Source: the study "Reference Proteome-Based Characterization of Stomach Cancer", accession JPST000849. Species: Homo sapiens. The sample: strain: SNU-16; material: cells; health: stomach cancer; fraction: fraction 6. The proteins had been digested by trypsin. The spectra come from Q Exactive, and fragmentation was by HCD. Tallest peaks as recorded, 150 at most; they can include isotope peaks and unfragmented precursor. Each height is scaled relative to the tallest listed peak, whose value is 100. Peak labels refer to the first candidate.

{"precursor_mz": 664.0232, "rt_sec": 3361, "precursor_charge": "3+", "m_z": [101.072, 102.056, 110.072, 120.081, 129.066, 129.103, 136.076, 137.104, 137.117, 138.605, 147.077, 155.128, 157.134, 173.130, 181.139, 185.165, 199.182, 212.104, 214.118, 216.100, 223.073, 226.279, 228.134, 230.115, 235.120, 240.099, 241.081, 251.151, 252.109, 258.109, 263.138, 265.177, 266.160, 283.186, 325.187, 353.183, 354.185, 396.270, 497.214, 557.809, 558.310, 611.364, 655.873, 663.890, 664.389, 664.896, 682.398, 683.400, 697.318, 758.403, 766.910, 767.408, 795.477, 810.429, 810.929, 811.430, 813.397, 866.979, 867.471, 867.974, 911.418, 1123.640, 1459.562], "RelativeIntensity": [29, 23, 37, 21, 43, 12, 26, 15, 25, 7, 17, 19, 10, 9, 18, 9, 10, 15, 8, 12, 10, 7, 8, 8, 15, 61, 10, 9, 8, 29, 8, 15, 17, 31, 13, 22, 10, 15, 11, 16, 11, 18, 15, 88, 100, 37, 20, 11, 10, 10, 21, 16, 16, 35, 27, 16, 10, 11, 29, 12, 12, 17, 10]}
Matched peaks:
y(1) +K[Label:13C(6)15N(2)]	155.128
y(2) +Q	283.186
y(3) +I	396.270
y(5) +SQ	611.364
y(6) +A	682.398
y(7) +L	795.477
y(14)++	766.910
y(15)++ +S	810.429
y(16)++ +L	866.979
b(2) +EQ	258.109
y(1)-H2O	137.117
y(2)-H2O	265.177
y(2)-NH3	266.160
y(14)-NH3++	758.403
b(2)-H2O	240.099
b(2)-NH3	241.081
b(3)-H2O	353.183
a(1)	102.056
a(2)	230.115
int(SQ)	216.100
int(NH)	252.109
imm Q	101.072
imm H	110.072
b(3)-H2O iso1	354.185
y(6) iso1	683.400
y(14)++ iso1	767.408
y(15)++ iso1	810.929
y(15)++ iso2	811.430
Sequences that fit:
1) EQLSSANHSLQLASQIQK[Label:13C(6)15N(2)], 0.99
Chemical formula: C77[13C]6H140N24[15N]2O30 | Mass error: +5.4 ppm | Intensity explained: 46%